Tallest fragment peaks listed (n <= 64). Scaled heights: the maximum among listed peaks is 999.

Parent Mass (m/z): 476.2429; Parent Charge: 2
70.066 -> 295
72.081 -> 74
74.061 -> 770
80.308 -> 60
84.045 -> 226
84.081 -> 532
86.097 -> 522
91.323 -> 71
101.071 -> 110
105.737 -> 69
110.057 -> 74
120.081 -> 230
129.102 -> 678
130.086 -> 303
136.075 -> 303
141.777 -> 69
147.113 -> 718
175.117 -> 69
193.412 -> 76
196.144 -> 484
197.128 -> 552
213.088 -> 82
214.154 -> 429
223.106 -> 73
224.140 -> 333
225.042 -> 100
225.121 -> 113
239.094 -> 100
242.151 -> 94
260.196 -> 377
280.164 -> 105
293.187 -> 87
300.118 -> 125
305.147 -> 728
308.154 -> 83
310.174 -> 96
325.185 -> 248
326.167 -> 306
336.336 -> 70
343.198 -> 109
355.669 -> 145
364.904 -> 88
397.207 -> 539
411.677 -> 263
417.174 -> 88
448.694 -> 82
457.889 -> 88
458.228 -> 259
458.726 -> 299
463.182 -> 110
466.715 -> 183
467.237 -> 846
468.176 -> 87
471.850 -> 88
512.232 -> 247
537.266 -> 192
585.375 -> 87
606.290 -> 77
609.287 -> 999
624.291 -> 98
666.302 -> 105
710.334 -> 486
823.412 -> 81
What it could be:
1) QLTPDSYK (confidence 0.99)
PTMs: none; Calculated mass: 950.4709 Da; Precursor mass error: +0.4 ppm; Bonds covered: 7 of 7; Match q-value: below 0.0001; Source protein: Glutamate-1-semialdehyde 2,1-aminomutase (hemL, A0ABM5LZJ0); Location: 317-324; Neutral mass: 950.471 Da; Order taken from the database: none
Peaks accounted for: imm(P) (70.07), imm(T) (74.06), imm(Q-NH3) (84.05), imm(K-NH3) (84.08), imm(L/I) (86.10), a1+ (101.07), y1-H2O+ (129.10), y1-NH3+ (130.09), imm(Y) (136.08), y1+ (147.11), PD internal (213.09), a2+ (214.15), b2-H2O+ (224.14), b2-NH3+ (225.12), b2+ (242.15), PDS internal (300.12), y5++ (305.15), y2+ (310.17), b3-H2O+ (325.19), b3-NH3+ (326.17), b3+ (343.20), y6++ (355.67), y3+ (397.21), PDSY internal (463.18), precursor-H2O++ (467.24), y4+ (512.23), b5-H2O+ (537.27), y5+ (609.29), b6-H2O+ (624.29), y6+ (710.33), y7+ (823.41)

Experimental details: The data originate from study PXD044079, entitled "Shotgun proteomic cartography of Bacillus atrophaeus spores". The sample under study is from Bacillus atrophaeus ATCC 9372. Recorded for this sample: strain: ATCC 9372; material: spores; extract: SDS-PAGE single band, trypsin digest. Proteins were proteolysed with trypsin. The data come from Q Exactive HF.